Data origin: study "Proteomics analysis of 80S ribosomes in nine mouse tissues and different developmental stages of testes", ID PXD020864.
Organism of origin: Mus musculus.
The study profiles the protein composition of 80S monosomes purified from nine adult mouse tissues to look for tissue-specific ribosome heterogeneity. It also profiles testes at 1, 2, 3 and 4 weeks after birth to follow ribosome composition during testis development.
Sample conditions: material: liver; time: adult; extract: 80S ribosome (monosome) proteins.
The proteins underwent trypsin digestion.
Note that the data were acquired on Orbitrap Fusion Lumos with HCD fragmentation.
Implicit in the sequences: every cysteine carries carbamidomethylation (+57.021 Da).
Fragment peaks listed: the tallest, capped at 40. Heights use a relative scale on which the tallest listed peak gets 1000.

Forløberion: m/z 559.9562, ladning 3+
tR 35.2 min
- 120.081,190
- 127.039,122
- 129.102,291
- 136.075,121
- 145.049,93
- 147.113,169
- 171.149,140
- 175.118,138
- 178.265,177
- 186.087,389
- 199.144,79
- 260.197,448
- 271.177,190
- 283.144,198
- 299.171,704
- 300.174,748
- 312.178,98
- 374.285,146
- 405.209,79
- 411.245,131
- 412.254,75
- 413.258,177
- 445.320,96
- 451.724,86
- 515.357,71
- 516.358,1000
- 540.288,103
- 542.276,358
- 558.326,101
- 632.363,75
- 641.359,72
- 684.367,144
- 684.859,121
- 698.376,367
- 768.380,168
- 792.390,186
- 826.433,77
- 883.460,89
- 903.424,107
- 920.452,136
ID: FYKENLGQGVMVHR
Estimated confidence: near certain
Also possible: none close
Modified residues: none
Formula: C75H116N22O20S
Calculated monoisotopic mass: 1676.8457 Da
Error: +0.6 ppm
Matched intensity: 33%
Precursor neutral mass: 1676.847 Da
Peak labels: 120.081 immonium F; 136.075 immonium Y; 175.118 y1; 283.144 a2; 299.171 internal LGQ; 312.178 y2; 405.209 y7-NH3²⁺; 411.245 y3; 542.276 y4; 641.359 y5; 684.367 y12²⁺; 698.376 y6; 826.433 y7; 883.460 y8